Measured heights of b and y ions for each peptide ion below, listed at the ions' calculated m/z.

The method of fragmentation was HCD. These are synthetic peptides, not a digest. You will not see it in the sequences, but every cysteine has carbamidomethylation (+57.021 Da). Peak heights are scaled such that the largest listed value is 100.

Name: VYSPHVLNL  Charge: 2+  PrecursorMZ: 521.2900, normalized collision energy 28
```
132.102:14.3 (y1)
246.145:16.7 (y2)
263.139:47.4 (b2)
342.179:1.5 (b6 2+)
350.171:8.9 (b3)
359.229:2.9 (y3)
447.224:3.9 (b4)
455.743:3.2 (b8 2+)
458.297:1.8 (y4)
471.756:4.2 (y8 2+)
584.283:15.1 (b5)
595.356:44.2 (y5)
683.351:12.7 (b6)
692.409:36.3 (y6)
779.441:100.0 (y7)
796.435:15.1 (b7)
910.478:17.9 (b8)
942.504:39.0 (y8)
```

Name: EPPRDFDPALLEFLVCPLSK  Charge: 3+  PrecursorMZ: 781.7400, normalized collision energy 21
```
147.113:11.0 (y1)
234.145:29.2 (y2)
298.145:11.1 (b5 2+)
444.282:37.9 (y4)
482.270:13.1 (y8 2+)
569.780:44.3 (b10 2+)
603.334:11.2 (y10 2+)
604.312:58.4 (y5)
626.322:23.6 (b11 2+)
690.843:100.0 (b12 2+)
703.381:96.5 (y6)
764.378:68.3 (b13 2+)
816.465:45.2 (y7)
820.920:39.3 (b14 2+)
870.454:27.4 (b15 2+)
950.469:24.0 (b16 2+)
963.533:66.0 (y8)
1092.576:33.7 (y9)
1138.553:13.8 (b10)
```

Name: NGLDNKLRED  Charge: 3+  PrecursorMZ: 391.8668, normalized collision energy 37
```
134.045:23.7 (y1)
172.072:9.0 (b2)
330.687:18.3 (y5 2+)
387.709:38.2 (y6 2+)
419.188:49.8 (y3)
445.222:34.9 (y7 2+)
532.273:100.0 (y4)
660.367:39.0 (y5)
774.410:17.2 (y6)
889.437:16.9 (y7)
```

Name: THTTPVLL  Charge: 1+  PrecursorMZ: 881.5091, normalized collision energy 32
```
239.114:100.0 (b2)
245.186:13.0 (y2)
340.162:35.6 (b3)
441.209:41.8 (b4)
441.307:30.0 (y4)
637.330:7.8 (b6)
750.414:11.4 (b7)
```